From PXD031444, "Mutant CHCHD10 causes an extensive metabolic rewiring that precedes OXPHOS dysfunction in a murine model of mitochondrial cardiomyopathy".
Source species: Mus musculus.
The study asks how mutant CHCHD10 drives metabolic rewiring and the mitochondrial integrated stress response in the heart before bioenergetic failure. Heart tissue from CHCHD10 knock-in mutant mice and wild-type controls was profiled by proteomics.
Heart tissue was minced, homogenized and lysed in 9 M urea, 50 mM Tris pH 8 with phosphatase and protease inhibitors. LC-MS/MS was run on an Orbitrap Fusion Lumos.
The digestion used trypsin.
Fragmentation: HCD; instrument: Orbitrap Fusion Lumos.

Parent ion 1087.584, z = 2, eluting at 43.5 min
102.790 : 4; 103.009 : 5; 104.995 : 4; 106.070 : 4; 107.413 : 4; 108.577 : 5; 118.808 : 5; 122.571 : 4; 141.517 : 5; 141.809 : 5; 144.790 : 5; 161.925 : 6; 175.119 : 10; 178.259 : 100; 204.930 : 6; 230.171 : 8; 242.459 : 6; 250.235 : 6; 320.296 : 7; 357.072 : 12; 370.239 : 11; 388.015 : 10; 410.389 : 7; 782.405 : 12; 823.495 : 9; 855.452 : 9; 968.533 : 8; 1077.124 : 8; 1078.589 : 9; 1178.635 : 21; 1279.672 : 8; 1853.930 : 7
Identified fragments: 175.119 -> y1+ | 782.405 -> b4+ | 823.495 -> y4+ | 1178.635 -> y7+ | 1279.672 -> y8+
Sequences that fit: {"(tmtpro)-SFDQLTPEESK(tmtpro)ER": 0.90}
Mods: a TMTpro tag on the N-terminus and a TMTpro tag on K11; Elemental formula: C82[13C]14H154N20[15N]4O32; Matched intensity: 19%; Cleavages seen: 5 of 12; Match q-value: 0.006; Protein: Calumenin (Calu, O35887); Species: Mus musculus; Observed mass: 2173.153 Da; Stretches of unproven order: S1-Q4, P7-E9, S10-E12